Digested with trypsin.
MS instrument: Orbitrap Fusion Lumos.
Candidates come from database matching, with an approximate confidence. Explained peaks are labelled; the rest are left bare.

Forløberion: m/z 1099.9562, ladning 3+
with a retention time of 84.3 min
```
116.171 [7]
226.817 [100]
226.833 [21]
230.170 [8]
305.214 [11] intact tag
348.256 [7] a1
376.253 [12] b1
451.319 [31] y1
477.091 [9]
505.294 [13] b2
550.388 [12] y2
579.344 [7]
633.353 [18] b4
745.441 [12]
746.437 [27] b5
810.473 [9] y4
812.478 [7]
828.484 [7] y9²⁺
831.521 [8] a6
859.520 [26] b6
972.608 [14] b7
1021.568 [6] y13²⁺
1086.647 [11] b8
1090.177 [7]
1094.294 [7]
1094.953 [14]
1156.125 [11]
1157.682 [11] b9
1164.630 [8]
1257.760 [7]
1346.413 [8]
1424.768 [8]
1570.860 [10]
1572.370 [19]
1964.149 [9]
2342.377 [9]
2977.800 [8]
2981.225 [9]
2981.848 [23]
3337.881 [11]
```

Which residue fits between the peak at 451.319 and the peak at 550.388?
Subtraction gives 99.069, which matches the residue mass of valine (V) (99.068).

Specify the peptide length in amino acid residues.
Number of residues: 23.

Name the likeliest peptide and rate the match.
(+304.21)-AEGALLINAVGVDDVK(+304.21)QADEMVK(+304.21) 99%

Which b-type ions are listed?
b1, b2, b4, b5, b6, b7, b8 and b9.

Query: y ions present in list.
y1, y2, y4, y9 and y13.

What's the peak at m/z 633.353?
The peak at m/z 633.353 is b4: the first 4 residues (AEGA), charge 1+.

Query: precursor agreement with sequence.
Calculation gives m/z 1099.9563, hence an error of -0.1 ppm.